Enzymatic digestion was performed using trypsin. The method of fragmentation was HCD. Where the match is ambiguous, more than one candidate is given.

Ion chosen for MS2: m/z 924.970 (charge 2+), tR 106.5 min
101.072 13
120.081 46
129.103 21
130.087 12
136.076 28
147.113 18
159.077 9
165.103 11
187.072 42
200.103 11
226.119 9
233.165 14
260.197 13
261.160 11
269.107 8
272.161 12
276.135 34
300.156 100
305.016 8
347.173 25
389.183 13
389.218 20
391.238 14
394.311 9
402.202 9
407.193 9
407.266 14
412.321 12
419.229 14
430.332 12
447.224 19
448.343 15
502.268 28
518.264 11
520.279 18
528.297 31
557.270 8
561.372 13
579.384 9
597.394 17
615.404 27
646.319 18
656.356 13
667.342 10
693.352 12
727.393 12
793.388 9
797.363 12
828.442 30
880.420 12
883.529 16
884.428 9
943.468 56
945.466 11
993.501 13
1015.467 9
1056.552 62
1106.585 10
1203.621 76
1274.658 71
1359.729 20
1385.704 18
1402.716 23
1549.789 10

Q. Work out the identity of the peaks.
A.
147.113  y1 +K
260.197  y2 +L
391.238  y3 +M
528.297  y4 +H
656.356  y5 +Q
727.393  y6 +A
828.442  y7 +T
943.468  y8 +D
1056.552  y9 +I
1203.621  y10 +F
1274.658  y11 +A
1402.716  y12 +Q
1549.789  y13 +F
187.072  b2 +GE
300.156  b3 +L
447.224  b4 +F
646.319  b6 +QA
793.388  b7 +F
129.103  y1-H2O
130.087  y1-NH3
693.352  y12-NH3^2
557.270  b5-H2O
159.077  a2
272.161  a3
419.229  a4
200.103  int QA
233.165  int LF-CO
261.160  int LF
269.107  int HM
276.135  int FQ
347.173  int FQA
389.218  int LFQ
518.264  int ELFQ
101.072  Imm-Q
120.081  Imm-F

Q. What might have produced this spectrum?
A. GELFQAFIDTAQHMLK
P(correct): 99%